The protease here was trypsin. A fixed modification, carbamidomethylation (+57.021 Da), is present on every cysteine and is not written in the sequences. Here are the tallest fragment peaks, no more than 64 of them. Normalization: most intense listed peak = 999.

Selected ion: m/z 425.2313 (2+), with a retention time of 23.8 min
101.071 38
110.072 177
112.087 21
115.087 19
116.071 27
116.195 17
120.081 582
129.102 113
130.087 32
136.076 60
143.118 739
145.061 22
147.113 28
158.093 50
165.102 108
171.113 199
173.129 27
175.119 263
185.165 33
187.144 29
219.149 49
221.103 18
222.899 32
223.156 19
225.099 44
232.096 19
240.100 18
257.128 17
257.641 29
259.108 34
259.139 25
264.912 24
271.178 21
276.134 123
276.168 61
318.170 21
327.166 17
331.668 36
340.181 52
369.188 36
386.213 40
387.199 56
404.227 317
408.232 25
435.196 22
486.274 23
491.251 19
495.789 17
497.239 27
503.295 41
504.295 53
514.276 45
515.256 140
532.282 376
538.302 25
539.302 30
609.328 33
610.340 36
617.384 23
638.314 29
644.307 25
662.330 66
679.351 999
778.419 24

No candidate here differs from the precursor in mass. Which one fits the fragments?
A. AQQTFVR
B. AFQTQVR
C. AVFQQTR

Pick C, AVFQQTR. For the b and y ions, the match counts are 2 for A, 3 for B and 8 for C.

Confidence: 99%
Assigned peaks: 101.071 imm. Q, 112.087 imm. R-NH3, 120.081 imm. F, 143.118 a2, 158.093 y1-NH3, 171.113 b2, 175.119 y1, 257.641 y4-H2O++, 259.139 y2-NH3, 276.134 FQ internal, 276.168 y2, 331.668 y5-NH3++, 340.181 y5++, 386.213 y3-H2O, 387.199 y3-NH3, 404.227 y3, 514.276 y4-H2O, 515.256 y4-NH3, 532.282 y4, 662.330 y5-NH3, 679.351 y5, 778.419 y6